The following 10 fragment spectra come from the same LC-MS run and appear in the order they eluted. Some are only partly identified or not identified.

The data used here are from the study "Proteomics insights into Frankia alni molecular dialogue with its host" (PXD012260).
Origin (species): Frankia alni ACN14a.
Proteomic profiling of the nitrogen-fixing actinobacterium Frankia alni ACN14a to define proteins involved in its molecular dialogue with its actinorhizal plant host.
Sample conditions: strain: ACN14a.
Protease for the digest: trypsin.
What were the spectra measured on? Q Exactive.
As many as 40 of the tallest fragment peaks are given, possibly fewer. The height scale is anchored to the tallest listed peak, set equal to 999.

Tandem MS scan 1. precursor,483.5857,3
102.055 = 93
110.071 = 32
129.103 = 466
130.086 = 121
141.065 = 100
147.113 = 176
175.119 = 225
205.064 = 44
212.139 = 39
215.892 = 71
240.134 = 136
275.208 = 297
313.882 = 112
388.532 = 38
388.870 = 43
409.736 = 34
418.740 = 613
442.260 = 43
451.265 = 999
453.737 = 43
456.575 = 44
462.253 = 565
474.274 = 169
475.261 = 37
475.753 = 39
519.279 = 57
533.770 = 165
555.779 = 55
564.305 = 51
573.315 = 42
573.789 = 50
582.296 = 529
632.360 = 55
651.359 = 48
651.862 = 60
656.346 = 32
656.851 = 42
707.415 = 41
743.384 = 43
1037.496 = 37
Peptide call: M[Oxidation]GVEKQQLEDKK
Est. probability: 0.98
Formula: C60H105N17O22S
Share of listed intensity explained: 40%
From protein: DNA-directed RNA polymerase subunit beta' (rpoC, Q0RRS9)
Protein positions: 155-166
Assigned peaks:
parent-CH4SO+++ 462.253
y1-H2O 129.103
y2 275.208
y1 147.113
b3-CH4SO 240.134
y1-NH3 130.086
b2-CH4SO 141.065
immonium E 102.055
y11++ isotope 651.862
y4 519.279
y5 632.360
y9-H2O++ 564.305
y11++ 651.359
b2 205.064
y6-NH3 743.384
y9++ 573.315

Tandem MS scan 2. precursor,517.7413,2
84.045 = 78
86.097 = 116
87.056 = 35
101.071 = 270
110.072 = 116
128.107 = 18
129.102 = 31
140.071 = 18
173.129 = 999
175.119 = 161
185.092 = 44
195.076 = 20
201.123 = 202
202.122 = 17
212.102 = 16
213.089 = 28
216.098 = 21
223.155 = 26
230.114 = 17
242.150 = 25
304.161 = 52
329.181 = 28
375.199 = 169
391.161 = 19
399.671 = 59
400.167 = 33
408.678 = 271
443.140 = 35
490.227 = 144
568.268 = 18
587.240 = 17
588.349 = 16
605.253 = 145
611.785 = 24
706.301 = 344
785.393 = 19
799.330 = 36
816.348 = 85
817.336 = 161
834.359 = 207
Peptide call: SLQTDDAER
Est. probability: 0.99
Formula: C40H67N13O19
Share of listed intensity explained: 85%
From protein: Chaperone protein HtpG (htpG, Q0RIP0)
Protein positions: 378-386
Assigned peaks:
a2 173.129
y6 706.301
y7-H2O++ 408.678
immonium Q 101.071
y7 834.359
b2 201.123
y3 375.199
y1 175.119
y7-NH3 817.336
y5 605.253
y4 490.227
immonium L/I 86.097
y7-H2O 816.348
immonium E-H2O 84.045
y2 304.161
b3 329.181
internal LQ 242.150
internal QT 230.114
y5-H2O 587.240
internal QT-H2O 212.102

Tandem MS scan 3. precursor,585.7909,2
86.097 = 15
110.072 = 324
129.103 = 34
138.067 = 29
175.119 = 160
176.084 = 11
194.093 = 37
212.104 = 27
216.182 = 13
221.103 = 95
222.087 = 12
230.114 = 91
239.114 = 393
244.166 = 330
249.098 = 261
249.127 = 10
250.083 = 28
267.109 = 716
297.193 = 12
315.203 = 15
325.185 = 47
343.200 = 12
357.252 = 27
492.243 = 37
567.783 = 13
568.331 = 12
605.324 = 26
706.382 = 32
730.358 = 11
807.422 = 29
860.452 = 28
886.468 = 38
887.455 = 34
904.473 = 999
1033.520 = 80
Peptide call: HEPTTLTTDR
Est. probability: 0.99
Formula: C48H79N15O19
Share of listed intensity explained: 78%
From protein: Tyrosinase (Monophenol monooxygenase) (FRAAL0531, Q0RT95)
Protein positions: 27-36
Assigned peaks:
y8 904.473
b2 267.109
a2 239.114
immonium H 110.072
b2-H2O 249.098
y1 175.119
y9 1033.520
y8-H2O 886.468
y4 492.243
y8-NH3 887.455
y6 706.382
y7 807.422
y5 605.324
immonium L/I 86.097

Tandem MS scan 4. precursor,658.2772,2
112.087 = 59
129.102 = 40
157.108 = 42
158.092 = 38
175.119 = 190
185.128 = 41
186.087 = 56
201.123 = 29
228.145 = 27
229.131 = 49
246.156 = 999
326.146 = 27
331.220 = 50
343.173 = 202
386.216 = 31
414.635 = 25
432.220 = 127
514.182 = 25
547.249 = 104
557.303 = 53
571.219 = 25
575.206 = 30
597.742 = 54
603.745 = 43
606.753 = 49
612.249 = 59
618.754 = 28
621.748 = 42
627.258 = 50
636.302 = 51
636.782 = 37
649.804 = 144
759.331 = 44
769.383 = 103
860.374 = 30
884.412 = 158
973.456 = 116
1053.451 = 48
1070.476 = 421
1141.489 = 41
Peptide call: none found
A peptide near this m/z would explain some peaks: RADLTPDDADAR (2+, m/z 658.32): y1 175.119, b2 228.145, y2 246.156, b3 343.173, y4 432.220, y5 547.249, b5 557.303, y7 759.331, b7 769.383, y8 860.374, b8 884.412, y9 973.456, b10 1070.476

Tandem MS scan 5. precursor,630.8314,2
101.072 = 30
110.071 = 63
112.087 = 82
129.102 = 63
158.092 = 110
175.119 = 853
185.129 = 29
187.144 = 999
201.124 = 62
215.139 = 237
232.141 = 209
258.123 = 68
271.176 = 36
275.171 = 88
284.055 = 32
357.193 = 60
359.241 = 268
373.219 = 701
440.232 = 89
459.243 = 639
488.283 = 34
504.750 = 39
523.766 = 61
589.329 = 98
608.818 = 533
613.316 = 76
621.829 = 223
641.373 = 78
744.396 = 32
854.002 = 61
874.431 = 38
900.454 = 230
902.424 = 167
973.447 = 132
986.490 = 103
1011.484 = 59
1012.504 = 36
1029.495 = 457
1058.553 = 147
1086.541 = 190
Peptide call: no reliable match

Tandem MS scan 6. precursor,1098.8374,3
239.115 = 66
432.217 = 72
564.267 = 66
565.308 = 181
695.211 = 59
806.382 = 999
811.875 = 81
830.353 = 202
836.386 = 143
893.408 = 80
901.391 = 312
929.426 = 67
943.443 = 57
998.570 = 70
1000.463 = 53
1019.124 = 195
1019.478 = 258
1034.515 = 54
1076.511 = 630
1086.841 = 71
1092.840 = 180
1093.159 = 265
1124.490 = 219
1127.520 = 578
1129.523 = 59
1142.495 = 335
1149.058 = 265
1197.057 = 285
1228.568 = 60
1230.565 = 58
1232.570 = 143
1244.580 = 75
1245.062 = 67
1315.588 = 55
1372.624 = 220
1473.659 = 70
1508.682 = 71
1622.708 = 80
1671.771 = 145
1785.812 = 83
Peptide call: no reliable match

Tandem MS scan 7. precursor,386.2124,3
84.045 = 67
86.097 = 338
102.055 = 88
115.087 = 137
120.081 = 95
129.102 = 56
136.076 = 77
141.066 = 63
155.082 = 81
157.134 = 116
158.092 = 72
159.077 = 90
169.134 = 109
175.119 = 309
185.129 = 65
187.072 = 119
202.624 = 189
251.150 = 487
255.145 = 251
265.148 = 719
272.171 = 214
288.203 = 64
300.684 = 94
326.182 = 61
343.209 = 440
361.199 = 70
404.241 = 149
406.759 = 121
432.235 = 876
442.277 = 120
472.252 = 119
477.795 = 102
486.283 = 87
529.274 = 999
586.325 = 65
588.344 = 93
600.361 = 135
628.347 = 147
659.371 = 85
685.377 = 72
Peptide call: GRFAPVGEAPR
Est. probability: 0.99
Formula: C51H81N17O14
Share of listed intensity explained: 63%
From protein: Pyridoxamine 5'-phosphate oxidase N-terminal domain-containing protein (FRAAL2441, Q0RN06)
Protein positions: 91-101
Assigned peaks:
y5 529.274
b4 432.235
b5++ 265.148
y3 343.209
y1 175.119
y2-NH3 255.145
y2 272.171
a4 404.241
y4 472.252
internal GE 187.072
immonium F 120.081
internal GE-CO 159.077
immonium E 102.055
y1-NH3 158.092
b7 685.377
b3 361.199
immonium E-H2O 84.045
y3-NH3 326.182

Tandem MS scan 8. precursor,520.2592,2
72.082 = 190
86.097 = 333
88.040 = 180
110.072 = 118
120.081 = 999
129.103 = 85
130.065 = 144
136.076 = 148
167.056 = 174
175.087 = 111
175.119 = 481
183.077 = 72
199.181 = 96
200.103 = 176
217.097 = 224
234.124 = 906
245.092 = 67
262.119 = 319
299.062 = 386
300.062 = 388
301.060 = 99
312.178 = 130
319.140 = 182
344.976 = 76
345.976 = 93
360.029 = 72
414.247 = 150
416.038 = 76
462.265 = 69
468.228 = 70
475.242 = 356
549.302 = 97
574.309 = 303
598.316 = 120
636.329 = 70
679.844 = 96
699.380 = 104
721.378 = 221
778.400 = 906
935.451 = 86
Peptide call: NFGFVYHR
Est. probability: 0.99
Formula: C50H66N14O11
Share of listed intensity explained: 59%
From protein: Halogenase (FRAAL0926, Q0RS73)
Protein positions: 90-97
Assigned peaks:
immonium F 120.081
a2 234.124
y6 778.400
y1 175.119
y3 475.242
b2 262.119
y4 574.309
y5 721.378
immonium V 72.082
b3 319.140
immonium Y 136.076
y2 312.178
immonium H 110.072
b2-NH3 245.092

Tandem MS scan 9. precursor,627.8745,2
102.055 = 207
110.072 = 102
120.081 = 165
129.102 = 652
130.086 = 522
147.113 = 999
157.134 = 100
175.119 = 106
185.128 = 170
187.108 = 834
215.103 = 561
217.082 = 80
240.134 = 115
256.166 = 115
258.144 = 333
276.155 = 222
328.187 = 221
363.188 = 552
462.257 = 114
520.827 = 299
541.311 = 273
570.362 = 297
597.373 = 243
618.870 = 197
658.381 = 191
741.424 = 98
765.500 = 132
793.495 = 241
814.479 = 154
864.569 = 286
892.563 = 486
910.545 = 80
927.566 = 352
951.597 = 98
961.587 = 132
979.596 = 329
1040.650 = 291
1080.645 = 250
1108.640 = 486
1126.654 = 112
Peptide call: DVILRPVVSEK
Est. probability: 0.99
Formula: C56H99N15O17
Share of listed intensity explained: 88%
From protein: Large ribosomal subunit protein uL23 (rplW, Q0RRR9)
Protein positions: 7-17
Assigned peaks:
y1 147.113
a2 187.108
y1-H2O 129.102
b2 215.103
y3 363.188
y1-NH3 130.086
b8 892.563
b10 1108.640
y8 927.566
y2-H2O 258.144
b9 979.596
y9++ 520.827
y10++ 570.362
y9 1040.650
a8 864.569
a10 1080.645
b5 597.373
b7 793.495
y2 276.155
b3 328.187
immonium E 102.055
parent-H2O++ 618.870
y6 658.381
y7 814.479
a7 765.500
b9-H2O 961.587
y4 462.257
a9 951.597
y8-NH3 910.545
internal SE 217.082

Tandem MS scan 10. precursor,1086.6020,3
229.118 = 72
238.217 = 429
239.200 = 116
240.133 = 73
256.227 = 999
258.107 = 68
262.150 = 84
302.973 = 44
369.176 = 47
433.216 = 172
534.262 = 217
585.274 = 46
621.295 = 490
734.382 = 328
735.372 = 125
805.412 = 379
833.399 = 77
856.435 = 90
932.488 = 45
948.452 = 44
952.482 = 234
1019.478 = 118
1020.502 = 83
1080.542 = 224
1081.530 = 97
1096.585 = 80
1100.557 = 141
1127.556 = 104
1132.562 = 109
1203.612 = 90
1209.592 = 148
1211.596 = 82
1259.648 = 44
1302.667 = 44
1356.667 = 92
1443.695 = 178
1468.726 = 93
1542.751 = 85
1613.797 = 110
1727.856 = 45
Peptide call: not identified